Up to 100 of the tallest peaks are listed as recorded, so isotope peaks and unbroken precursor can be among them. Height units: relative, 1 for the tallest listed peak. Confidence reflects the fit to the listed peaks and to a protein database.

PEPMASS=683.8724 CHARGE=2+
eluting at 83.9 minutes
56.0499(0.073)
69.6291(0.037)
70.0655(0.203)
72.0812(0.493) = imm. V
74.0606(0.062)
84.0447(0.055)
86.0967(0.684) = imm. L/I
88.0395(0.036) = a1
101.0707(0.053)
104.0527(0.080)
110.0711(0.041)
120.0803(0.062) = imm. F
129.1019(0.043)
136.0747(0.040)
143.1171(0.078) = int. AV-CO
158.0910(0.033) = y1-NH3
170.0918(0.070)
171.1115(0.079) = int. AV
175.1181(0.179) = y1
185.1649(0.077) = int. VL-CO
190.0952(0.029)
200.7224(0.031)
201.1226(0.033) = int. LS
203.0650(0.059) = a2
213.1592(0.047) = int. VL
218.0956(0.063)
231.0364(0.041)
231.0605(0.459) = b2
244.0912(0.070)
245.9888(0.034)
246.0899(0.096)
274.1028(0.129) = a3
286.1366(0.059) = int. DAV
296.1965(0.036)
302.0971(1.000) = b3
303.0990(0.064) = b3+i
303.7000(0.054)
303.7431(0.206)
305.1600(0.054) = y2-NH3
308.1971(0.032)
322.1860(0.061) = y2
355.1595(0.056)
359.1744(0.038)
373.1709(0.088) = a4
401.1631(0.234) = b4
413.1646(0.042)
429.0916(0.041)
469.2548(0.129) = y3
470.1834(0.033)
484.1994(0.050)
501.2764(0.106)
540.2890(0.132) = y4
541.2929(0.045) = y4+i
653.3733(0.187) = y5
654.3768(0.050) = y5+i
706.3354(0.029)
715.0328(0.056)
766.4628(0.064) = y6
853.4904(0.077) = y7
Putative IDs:
1. DDAVLSLIAFFR 99%
Mods: none
Formula: C64H99N15O18
Monoisotopic mass: 1365.7293 Da
Error: +0.7 ppm
Intensity explained: 71%
Cleavages seen: 10 of 11
Precursor neutral mass: 1365.730 Da
Order not fixed by the main ion series: none

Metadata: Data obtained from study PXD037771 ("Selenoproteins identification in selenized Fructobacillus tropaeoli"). The sample is from Fructobacillus tropaeoli. Sample details: strain: CRL 2034; material: cell-free extract; medium: MRSf; time: 24 h growth; extract: size-exclusion chromatography selenium peak fraction, trypsin digest. The enzyme used for digestion was trypsin. Mass spectrometer Q Exactive HF, fragmentation HCD.